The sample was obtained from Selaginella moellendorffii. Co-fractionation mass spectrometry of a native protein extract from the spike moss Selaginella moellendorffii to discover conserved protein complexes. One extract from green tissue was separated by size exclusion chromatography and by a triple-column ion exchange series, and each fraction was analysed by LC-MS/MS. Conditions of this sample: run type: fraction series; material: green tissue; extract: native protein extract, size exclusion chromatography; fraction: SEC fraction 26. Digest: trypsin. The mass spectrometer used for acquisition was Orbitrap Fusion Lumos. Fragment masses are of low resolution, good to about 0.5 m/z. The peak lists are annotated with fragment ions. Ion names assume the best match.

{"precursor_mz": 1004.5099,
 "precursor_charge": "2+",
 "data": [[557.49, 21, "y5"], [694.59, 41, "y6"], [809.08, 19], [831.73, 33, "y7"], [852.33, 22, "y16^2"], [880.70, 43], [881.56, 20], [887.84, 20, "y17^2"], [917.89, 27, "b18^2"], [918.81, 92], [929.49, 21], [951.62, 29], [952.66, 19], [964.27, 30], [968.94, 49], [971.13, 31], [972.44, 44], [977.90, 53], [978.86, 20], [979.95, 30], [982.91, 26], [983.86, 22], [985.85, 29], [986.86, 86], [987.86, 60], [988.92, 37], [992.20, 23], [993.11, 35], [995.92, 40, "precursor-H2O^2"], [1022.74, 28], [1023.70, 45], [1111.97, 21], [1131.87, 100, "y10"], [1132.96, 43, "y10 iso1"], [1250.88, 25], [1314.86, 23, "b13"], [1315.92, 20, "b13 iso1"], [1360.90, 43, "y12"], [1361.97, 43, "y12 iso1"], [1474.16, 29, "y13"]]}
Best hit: FSASAAINDGGWHHIVAVR
P(correct): 0.99
Modifications: none | Molecular formula: C90H134N28O25 | Calculated mass: 2007.0075 Da | Intensity explained: 35% | Bonds covered: 9 of 18 | Precursor neutral mass: 2007.005 Da | Order not fixed by the main ion series: F1-S2, S4-A6, N8-D9, G10-W12, I15-V18